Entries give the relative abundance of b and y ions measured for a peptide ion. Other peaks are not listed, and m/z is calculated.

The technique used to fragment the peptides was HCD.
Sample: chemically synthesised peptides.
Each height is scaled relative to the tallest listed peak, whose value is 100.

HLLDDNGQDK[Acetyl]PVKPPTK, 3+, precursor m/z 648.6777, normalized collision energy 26
147.113 13 y1
251.150 41 b2
383.180 4 b7 2+
383.745 40 y7 2+
442.266 62 y4
468.797 27 y8 2+
479.261 7 b4
526.311 5 y9 2+
570.361 13 y5
589.775 5 b10 2+
594.288 11 b5
669.429 4 y6
675.872 17 y12 2+
733.386 12 y13 2+
765.353 5 b7
766.482 100 y7
790.899 17 y14 2+
800.410 5 b14 2+
847.441 74 y15 2+
893.411 6 b8
899.460 14 b16 2+
903.983 31 y16 2+
936.588 4 y8
1008.438 25 b9
1051.615 7 y9
1178.544 22 b10
1374.665 11 b12

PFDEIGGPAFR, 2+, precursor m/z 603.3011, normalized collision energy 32
175.119 9 y1
245.128 21 b2
322.187 2 y2
360.155 34 b3
489.198 37 b4
490.277 8 y4
547.299 15 y5
602.282 5 b5
604.320 100 y6
716.325 1 b7
717.404 41 y7
846.447 30 y8
961.474 86 y9
1108.542 47 y10

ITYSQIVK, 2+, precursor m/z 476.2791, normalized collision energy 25
147.113 5 y1
215.139 36 b2
246.181 3 y2
359.265 2 y3
369.213 4 y6 2+
419.737 4 y7 2+
487.324 2 y4
574.356 16 y5
593.293 2 b5
737.419 100 y6
838.467 59 y7

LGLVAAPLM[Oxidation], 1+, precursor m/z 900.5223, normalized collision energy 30
166.053 15 y1
171.113 2 b2
279.137 11 y2
284.197 6 b3
376.190 100 y3
447.227 23 y4
454.302 5 b5
518.264 2 y5
525.340 5 b6
622.392 1 b7

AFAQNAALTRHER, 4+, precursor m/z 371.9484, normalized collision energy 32
175.119 52 y1
219.113 35 b2
221.114 2 y3 2+
271.156 1 y6 3+
290.150 10 b3
299.164 2 y4 2+
304.162 7 y2
349.688 33 y5 2+
406.230 93 y6 2+
418.208 7 b4
441.220 21 y3
441.749 100 y7 2+
477.267 30 y8 2+
532.251 12 b5
534.289 42 y9 2+
597.322 1 y4
598.318 12 y10 2+
603.289 3 b6
633.837 8 y11 2+

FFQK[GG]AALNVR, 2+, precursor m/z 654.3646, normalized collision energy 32
175.119 16 y1
274.187 9 y2
295.144 14 b2
388.230 17 y3
423.203 11 b3
443.267 3 y7 2+
501.314 25 y4
507.296 7 y8 2+
572.352 46 y5
580.830 12 y9 2+
643.389 100 y6
665.341 4 b4
736.378 6 b5
885.526 68 y7
1013.585 49 y8
1160.653 4 y9